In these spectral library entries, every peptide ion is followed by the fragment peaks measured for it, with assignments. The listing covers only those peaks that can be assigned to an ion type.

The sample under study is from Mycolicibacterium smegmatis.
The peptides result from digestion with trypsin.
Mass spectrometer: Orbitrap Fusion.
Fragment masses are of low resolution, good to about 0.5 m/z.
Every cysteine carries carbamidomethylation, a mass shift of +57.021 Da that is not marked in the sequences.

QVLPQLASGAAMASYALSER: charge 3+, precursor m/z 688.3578
136.10 582 imm(Y)
175.12 472 y1
200.19 242 a2
228.11 368 b2
341.29 237 b3
391.17 245 y3
483.17 185 b10^2
487.25 509 y4-NH3
488.16 221 y4-NH3 M+1
504.29 314 y4
510.00 162 b11-H2O^2
566.37 201 b5
575.41 519 y5
679.40 250 b6
738.47 399 y6
739.49 214 y6 M+1
825.51 999 y7
826.49 341 y7 M+1
896.45 631 y8
897.44 314 y8 M+1
1027.55 303 y9
1028.49 230 y9 M+1
1098.61 170 y10
Assignment confidence: almost certain, 99%

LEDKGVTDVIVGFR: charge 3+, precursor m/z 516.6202
120.23 84 imm(F)
157.13 51 y1-H2O
158.12 80 y1-NH3
175.15 263 y1
215.17 146 a2
243.17 82 b2
305.26 69 y2-NH3
322.15 58 y2
358.19 50 b3
362.22 94 y3-NH3
379.27 590 y3
380.23 102 y3 M+1
429.96 86 b8^2
461.31 95 y4-NH3
478.33 999 y4
543.33 41 b5
591.41 455 y5
592.43 137 y5 M+1
642.40 88 b6
690.47 78 y6
805.45 70 y7
840.46 52 b8-H2O
858.43 255 b8
859.40 107 b8 M+1
906.57 49 y8
939.53 42 b9-H2O
957.52 165 b9
958.46 75 b9 M+1
1062.63 51 y10
Assignment confidence: almost certain, 99%

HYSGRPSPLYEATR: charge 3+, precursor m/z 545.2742
136.08 183 imm(Y)
175.17 213 y1
273.16 609 a2
301.24 468 b2
347.30 178 y3
425.41 91 y7^2
476.29 58 y4
498.34 66 b9^2
517.41 54 y9^2
539.49 186 precursor-H2O^3
579.89 67 b10^2
583.39 76 b5-H2O
584.33 108 b5-NH3
623.81 71 y11^2
639.37 93 y5
640.35 40 y5 M+1
667.41 759 y12^2
740.32 130 y13-H2O^2 or y13-NH3^2
748.84 999 y13^2
849.54 89 y7
936.58 33 y8
1033.57 308 y9
1034.58 145 y9 M+1
Assignment confidence: almost certain, 99%